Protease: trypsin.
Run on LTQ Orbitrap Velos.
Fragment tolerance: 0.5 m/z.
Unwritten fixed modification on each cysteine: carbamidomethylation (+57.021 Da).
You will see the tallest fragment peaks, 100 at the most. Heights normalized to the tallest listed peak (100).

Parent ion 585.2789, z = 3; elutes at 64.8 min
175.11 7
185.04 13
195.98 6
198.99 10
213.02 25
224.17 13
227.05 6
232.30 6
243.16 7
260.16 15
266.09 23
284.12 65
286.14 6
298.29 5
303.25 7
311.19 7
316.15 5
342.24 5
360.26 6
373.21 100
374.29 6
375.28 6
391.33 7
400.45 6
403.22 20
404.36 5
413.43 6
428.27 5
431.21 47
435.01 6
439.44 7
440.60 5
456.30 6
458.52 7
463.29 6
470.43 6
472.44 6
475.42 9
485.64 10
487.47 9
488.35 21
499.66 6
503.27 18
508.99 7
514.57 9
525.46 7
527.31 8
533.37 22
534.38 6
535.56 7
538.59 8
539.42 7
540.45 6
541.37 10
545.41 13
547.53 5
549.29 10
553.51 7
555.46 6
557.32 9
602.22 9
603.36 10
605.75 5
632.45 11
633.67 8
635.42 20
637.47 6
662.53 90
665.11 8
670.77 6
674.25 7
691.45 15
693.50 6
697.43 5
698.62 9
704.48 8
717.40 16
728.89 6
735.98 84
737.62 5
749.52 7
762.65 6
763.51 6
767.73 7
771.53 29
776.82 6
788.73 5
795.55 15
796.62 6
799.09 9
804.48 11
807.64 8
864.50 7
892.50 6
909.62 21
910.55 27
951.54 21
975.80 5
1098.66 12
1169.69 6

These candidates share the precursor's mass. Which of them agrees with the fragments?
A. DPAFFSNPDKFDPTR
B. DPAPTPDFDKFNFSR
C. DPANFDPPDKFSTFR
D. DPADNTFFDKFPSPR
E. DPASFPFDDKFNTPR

A: DPAFFSNPDKFDPTR.

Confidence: secure
What each peak is: y1 175.11 | a2 185.04 | b2 213.02 | b3-H2O 266.09 | b3 284.12 | y3 373.21 | y3 13C 374.29 | a4 403.22 | b4 431.21 | y4 or y8++ 488.35 | y9++ 545.41 | y5 635.42 | y11++ 662.53 | b12++ 691.45 | y12++ 735.98 | y6 763.51 | y13++ 771.53